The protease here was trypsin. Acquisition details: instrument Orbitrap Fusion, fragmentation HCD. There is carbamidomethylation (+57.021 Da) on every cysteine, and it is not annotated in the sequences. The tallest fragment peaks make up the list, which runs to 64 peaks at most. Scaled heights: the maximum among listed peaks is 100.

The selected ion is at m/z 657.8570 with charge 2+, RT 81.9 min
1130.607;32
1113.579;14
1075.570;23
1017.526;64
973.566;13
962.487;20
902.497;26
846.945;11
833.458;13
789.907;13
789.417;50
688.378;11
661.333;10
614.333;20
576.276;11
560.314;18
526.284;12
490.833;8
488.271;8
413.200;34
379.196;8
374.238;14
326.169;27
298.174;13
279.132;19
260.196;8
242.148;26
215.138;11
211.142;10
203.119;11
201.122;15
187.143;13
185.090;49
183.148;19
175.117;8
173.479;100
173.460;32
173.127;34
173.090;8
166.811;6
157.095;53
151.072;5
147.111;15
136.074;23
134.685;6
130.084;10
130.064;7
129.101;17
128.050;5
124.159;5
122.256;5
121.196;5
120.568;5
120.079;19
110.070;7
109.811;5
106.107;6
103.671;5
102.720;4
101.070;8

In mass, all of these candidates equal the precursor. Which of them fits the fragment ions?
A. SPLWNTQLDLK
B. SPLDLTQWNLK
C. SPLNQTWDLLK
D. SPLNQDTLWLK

SPLDLTQWNLK, option B.

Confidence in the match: secure, 99%
Explained peaks: imm(Q) = 101.070; y1-18 = 129.101; y1-17 = 130.084; y1 = 147.111; a2 = 157.095; int. PL-28 = 183.148; b2 = 185.090; int. LT-28 = 187.143; int. PL = 211.142; int. LT = 215.138; y2 = 260.196; b3 = 298.174; int. PLD = 326.169; y3 = 374.238; b4 = 413.200; b5 = 526.284; y4 = 560.314; y10(2+) = 614.333; y5 = 688.378; y6 = 789.417; y7 = 902.497; y8 = 1017.526; y9-17 = 1113.579; y9 = 1130.607